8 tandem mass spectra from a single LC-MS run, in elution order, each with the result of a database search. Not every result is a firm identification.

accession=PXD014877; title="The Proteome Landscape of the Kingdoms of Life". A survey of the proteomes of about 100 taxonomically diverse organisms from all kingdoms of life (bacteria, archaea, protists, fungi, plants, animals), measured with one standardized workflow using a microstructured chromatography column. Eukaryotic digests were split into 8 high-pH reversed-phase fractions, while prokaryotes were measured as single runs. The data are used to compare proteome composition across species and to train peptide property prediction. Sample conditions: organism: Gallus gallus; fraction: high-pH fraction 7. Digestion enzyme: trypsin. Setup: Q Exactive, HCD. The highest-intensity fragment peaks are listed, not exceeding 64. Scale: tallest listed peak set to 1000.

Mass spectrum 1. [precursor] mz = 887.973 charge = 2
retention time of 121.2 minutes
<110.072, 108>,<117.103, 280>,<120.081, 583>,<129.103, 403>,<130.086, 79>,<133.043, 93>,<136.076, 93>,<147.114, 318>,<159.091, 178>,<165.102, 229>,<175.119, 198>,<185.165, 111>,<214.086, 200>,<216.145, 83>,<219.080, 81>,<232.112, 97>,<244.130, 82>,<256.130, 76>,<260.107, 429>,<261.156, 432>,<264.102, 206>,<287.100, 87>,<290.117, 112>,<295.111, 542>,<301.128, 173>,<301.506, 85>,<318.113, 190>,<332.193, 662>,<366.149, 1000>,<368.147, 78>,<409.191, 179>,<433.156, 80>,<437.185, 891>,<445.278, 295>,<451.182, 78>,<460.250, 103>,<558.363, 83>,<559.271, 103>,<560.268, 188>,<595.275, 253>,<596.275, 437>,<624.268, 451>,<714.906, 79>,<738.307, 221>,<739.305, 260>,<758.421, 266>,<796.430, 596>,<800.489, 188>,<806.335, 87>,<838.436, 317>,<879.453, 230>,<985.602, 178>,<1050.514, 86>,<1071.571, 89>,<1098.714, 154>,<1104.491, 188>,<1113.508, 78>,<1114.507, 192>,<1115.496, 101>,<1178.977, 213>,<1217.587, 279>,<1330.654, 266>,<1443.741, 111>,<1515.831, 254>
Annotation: 147.114 = y1+; 261.156 = y2+; 332.193 = y3+; 445.278 = y4+; 558.363 = y5+; 800.489 = y7+; 985.602 = y8+; 714.906 = y12++; 1515.831 = y13+; 758.421 = y13++; 838.436 = y14++; 260.107 = b2+; 1104.491 = b9+; 1217.587 = b10+; 1330.654 = b11+; 1443.741 = b12+; 129.103 = y1-H2O+; 130.086 = y1-NH3+; 244.130 = y2-NH3+; 232.112 = a2+; 879.453 = precursor-NH3++; 133.043 = imm. C(cam)
Best candidate: VC(+57.02)STNDLK(+57.02)ELLIANK
Confidence: likely
Also possible: none

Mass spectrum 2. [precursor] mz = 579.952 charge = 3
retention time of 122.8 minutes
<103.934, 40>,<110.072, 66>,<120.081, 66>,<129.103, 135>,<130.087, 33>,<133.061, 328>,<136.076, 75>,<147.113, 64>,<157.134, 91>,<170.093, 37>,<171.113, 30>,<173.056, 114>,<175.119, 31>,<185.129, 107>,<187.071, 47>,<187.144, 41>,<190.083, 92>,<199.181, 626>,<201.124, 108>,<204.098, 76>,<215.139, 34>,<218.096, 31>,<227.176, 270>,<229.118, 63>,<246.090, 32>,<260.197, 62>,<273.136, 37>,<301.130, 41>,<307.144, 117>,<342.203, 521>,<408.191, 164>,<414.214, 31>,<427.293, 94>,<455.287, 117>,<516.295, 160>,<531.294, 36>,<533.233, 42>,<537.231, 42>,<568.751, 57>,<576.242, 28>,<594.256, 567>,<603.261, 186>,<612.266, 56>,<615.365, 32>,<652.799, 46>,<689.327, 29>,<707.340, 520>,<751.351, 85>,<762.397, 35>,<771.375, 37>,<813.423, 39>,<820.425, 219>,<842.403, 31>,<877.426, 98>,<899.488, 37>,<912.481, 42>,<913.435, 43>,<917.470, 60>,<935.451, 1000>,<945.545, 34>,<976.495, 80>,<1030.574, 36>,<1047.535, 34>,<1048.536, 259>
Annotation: 133.061 = y1+; 190.083 = y2+; 751.351 = b6+; 533.233 = b9++; 568.751 = b10++; 612.266 = b11++; 173.056 = y2-NH3+; 603.261 = b11-H2O++; 652.799 = b12-H2O++; 110.072 = imm. H; 120.081 = imm. F
Best candidate: THFHDLPC(+57.02)GASVILGN
Confidence: likely
Also possible: none

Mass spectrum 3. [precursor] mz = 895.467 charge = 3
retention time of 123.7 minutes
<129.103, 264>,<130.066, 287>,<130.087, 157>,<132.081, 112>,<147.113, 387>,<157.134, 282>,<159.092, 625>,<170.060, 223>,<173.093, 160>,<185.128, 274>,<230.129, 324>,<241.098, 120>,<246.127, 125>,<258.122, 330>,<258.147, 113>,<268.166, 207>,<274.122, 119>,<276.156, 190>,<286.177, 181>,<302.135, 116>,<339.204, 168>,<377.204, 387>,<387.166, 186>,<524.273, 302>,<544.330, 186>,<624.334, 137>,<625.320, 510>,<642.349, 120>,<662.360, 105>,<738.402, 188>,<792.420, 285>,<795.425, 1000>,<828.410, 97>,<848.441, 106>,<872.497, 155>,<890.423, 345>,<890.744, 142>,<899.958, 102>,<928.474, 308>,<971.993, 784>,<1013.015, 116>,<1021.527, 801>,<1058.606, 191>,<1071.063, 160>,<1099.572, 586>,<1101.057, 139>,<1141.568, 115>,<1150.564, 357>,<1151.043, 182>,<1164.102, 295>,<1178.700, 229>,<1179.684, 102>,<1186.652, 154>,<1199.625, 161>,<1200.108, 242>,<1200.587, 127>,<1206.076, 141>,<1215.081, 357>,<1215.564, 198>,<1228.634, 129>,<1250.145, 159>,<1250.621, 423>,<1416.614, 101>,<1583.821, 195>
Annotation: 544.330 = y6+; 872.497 = y9+; 1058.606 = y11+; 1186.652 = y12+; 662.360 = y13++; 1583.821 = y15+; 792.420 = y15++; 899.958 = y17++; 928.474 = y18++; 971.993 = y19++; 1021.527 = y20++; 1071.063 = y21++; 1099.572 = y22++; 1164.102 = y23++; 1199.625 = y24++; 1250.145 = y25++; 185.128 = b2+; 286.177 = b3+; 642.349 = b7+; 1013.015 = y20-NH3++; 268.166 = b3-H2O+; 339.204 = b4-H2O+; 624.334 = b7-H2O+; 157.134 = a2+; 302.135 = int TAE
Best candidate: ALTAEGVVSGSQPYHQSVTNIGAGALR via the M+1 peak
Confidence: near certain
Also possible: none

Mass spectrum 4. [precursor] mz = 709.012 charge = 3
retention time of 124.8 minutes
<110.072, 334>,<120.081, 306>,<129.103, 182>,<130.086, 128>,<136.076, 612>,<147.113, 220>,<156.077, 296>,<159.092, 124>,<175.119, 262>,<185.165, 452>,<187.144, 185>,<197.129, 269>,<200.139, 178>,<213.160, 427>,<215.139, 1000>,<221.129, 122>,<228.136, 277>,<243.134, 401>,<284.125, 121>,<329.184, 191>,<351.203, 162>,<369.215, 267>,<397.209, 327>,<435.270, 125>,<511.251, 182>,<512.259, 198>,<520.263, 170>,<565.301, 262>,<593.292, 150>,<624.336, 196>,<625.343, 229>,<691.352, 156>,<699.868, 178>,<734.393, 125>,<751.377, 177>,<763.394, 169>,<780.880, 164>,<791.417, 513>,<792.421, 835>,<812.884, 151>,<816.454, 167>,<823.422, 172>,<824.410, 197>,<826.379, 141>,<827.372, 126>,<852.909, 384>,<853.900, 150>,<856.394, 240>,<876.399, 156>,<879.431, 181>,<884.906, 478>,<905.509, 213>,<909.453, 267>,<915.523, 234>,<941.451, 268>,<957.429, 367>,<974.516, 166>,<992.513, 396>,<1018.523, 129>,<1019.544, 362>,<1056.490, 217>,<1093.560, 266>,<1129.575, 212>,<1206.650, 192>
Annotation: 175.119 = y1+; 435.270 = y3+; 751.377 = y6+; 879.431 = y7+; 992.513 = y8+; 1129.575 = y9+; 812.884 = y13++; 856.394 = y14++; 884.906 = y15++; 941.451 = y16++; 243.134 = b2+; 974.516 = y8-H2O+; 780.880 = y13-CH4SO++; 852.909 = y15-CH4SO++; 876.399 = y15-NH3++; 909.453 = y16-CH4SO++; 215.139 = a2+; 329.184 = int LQS; 110.072 = imm. H; 120.081 = imm. F; 136.076 = imm. Y
Best candidate: EILGSGM(+15.99)QYHLQSNDFLR via the M+1 peak
Confidence: near certain
Also possible: none

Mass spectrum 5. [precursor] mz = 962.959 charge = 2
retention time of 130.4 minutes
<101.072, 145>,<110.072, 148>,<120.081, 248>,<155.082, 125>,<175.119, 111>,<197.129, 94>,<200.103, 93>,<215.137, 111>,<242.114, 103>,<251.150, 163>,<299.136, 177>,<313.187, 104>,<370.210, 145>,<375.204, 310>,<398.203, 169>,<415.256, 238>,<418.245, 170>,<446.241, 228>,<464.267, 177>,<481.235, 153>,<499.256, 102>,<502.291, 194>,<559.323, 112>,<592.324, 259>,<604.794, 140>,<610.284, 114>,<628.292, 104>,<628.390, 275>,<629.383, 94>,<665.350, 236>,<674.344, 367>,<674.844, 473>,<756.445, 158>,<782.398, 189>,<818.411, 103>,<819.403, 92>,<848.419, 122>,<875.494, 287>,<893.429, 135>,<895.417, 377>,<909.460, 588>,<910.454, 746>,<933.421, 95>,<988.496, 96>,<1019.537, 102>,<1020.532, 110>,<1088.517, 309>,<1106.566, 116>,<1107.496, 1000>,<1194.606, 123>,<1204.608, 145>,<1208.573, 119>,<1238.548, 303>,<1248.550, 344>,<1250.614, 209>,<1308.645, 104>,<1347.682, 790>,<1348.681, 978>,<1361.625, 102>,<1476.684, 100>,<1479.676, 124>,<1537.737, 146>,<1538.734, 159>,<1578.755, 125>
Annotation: 895.417 = y9+; 1107.496 = y11+; 1238.548 = y12+; 1479.676 = y14+; 375.204 = b3+; 446.241 = b4+; 559.323 = b5+; 418.245 = a4+; 101.072 = imm. Q; 120.081 = imm. F
Best candidate: FVQALQMPDGPTSDSGFK
Confidence: very likely
Also possible: none

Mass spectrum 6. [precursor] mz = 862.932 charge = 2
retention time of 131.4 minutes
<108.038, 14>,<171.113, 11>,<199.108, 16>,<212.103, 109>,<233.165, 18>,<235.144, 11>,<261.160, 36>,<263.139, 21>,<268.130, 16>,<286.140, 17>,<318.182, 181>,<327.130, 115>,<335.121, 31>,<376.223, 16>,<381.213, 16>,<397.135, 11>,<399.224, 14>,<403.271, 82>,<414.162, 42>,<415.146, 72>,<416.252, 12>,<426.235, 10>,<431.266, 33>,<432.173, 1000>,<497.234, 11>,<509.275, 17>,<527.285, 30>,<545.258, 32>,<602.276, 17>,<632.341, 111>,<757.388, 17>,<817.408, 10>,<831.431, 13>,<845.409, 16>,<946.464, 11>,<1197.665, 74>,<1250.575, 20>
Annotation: 845.409 = y8+; 946.464 = y9+; 1250.575 = y11+; 263.139 = b2+; 376.223 = b3+; 235.144 = a2+
Best candidate: YVLVNW(+3.99)TGEGVNDVR
Confidence: toss-up
Also possible: none

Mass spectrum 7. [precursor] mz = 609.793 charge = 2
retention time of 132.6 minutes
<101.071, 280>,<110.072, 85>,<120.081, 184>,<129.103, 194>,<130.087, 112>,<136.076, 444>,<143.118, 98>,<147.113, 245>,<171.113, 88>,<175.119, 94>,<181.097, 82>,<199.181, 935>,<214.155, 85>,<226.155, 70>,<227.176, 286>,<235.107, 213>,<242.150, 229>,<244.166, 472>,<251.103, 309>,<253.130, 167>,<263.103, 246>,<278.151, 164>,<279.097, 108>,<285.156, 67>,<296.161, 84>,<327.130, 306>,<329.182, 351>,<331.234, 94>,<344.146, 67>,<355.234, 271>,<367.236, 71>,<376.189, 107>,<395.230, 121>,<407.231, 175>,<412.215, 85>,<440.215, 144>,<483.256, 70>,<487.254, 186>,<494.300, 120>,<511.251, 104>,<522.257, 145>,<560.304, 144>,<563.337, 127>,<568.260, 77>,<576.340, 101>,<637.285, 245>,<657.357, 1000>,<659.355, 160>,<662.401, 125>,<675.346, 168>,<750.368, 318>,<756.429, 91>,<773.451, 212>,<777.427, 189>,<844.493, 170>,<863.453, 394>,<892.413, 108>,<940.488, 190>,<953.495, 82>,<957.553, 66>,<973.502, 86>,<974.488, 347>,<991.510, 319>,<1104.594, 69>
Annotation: 175.119 = y1+; 563.337 = y4+; 662.401 = y5+; 777.427 = y6+; 940.488 = y7+; 279.097 = b2+; 251.103 = a2+; 101.071 = imm. Q; 120.081 = imm. F; 136.076 = imm. Y
Best candidate: DYYDVFLQR
Confidence: very likely
Also possible: none

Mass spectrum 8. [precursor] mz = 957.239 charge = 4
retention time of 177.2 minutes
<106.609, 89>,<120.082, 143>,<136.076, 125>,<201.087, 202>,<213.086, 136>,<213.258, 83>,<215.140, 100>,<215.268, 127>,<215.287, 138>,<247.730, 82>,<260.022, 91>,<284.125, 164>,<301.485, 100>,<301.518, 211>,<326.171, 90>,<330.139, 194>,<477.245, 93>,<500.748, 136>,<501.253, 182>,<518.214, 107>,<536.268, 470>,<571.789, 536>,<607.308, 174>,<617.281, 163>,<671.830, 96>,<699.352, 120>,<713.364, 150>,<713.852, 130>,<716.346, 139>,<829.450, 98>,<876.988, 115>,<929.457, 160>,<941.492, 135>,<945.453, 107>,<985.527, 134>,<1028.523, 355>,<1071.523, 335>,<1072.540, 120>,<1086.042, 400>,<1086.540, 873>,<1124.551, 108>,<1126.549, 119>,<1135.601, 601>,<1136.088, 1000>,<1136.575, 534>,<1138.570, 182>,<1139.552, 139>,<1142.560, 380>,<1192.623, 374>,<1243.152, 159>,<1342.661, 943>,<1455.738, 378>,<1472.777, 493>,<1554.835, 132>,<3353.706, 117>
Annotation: 1138.570 = y10+; 671.830 = y12++; 1455.738 = y13+; 1554.835 = y14+; 876.988 = y16++; 941.492 = y17++; 1028.523 = y19++; 1086.042 = y20++; 1135.601 = y21++; 929.457 = b10+; 1071.523 = b12+; 1142.560 = b13+; 1342.661 = b15+; 1124.551 = b13-H2O+; 120.082 = imm. F; 1086.540 = y20++ iso1
Best candidate: TGPAATTLTDAAAAETLVDSSEVVVIGFFK(+57.02)DVTSDAAK
Confidence: long shot
Also possible: none